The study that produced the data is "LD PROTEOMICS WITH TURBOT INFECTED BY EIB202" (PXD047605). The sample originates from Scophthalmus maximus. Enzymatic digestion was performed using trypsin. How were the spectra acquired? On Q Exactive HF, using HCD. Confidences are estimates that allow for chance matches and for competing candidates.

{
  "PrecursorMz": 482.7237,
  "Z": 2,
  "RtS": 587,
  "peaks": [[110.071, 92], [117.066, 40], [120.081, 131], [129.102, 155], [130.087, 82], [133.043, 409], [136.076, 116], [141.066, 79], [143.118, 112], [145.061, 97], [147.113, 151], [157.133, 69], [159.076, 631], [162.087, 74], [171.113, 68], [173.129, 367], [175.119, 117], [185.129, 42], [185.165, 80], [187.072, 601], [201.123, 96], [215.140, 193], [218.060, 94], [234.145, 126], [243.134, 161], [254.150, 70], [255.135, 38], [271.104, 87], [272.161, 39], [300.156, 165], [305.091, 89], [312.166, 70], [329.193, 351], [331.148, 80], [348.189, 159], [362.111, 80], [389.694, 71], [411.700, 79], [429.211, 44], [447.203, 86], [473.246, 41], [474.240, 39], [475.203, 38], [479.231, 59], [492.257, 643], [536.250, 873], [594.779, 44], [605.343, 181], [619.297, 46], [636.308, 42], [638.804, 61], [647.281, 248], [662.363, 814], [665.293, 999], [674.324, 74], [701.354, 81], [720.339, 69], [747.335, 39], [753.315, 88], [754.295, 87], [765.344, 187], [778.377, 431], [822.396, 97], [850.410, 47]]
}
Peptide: DALEGMNSK
Conf.: firm, 99%
Calculated mass: 963.4331 Da
Error: -0.3 ppm
Intensity explained: 48%
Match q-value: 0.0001
Annotated peaks:
| m/z | ion |
|---|---|
| 129.102 | y1-H2O+ |
| 130.087 | y1-NH3+ |
| 147.113 | y1+ |
| 157.133 | int AL-CO |
| 159.076 | a2+ |
| 185.129 | int AL |
| 187.072 | b2+ |
| 215.140 | int LE-CO |
| 234.145 | y2+ |
| 243.134 | int LE |
| 272.161 | a3+ |
| 300.156 | b3+ |
| 348.189 | y3+ |
| 389.694 | y7++ |
| 479.231 | y4+ |
| 536.250 | y5+ |
| 647.281 | y6-H2O+ |
| 665.293 | y6+ |
| 778.377 | y7+ |